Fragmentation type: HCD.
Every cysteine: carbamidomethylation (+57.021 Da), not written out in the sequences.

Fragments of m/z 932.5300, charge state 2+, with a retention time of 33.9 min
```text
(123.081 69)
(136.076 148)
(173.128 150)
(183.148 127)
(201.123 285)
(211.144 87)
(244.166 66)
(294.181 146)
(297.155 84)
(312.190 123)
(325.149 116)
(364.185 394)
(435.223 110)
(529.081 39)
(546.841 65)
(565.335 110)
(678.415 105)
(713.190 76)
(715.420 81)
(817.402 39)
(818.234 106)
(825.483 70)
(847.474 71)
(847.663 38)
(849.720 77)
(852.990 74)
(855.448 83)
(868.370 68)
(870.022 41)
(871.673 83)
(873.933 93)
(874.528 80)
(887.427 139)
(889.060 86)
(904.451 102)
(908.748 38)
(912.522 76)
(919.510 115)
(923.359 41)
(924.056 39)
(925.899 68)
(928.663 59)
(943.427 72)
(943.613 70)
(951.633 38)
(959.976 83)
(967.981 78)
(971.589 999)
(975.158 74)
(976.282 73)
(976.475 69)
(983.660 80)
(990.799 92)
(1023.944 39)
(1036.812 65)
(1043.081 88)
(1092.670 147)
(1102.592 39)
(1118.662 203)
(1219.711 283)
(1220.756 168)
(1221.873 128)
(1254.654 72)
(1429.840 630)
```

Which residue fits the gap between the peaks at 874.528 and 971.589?
The match is proline (P): gap 97.061, residue mass 97.053.

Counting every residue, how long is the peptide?
It has 17 residues.

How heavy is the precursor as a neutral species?
Take the m/z, subtract 1.00728, multiply what remains by 2, and you get 1863.045 Da.

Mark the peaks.
294.181 → y2 +FK
874.528 → y8
971.589 → y9 +P
1118.662 → y10 +F
1219.711 → y11 +T
1429.840 → y13 +PI
715.420 → y13²⁺
201.123 → b2 +TV
364.185 → b3 +Y
435.223 → b4 +A
173.128 → a2
183.148 → internal PI-CO
211.144 → internal PI
312.190 → internal PIT
565.335 → internal PPASVL
136.076 → Y immonium

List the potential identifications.
TVYAPITFPPASVLLFK [99%]

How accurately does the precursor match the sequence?
The computed m/z is 932.5346; the error is therefore -4.9 ppm.

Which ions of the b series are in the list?
b2, b3 and b4.

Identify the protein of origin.
Pre-rRNA-processing protein TSR1 homolog (TSR1, Q2NL82), residues 653 to 669.

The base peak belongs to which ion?
m/z 971.589: y9, the last 9 residues (PPASVLLFK), charge 1+.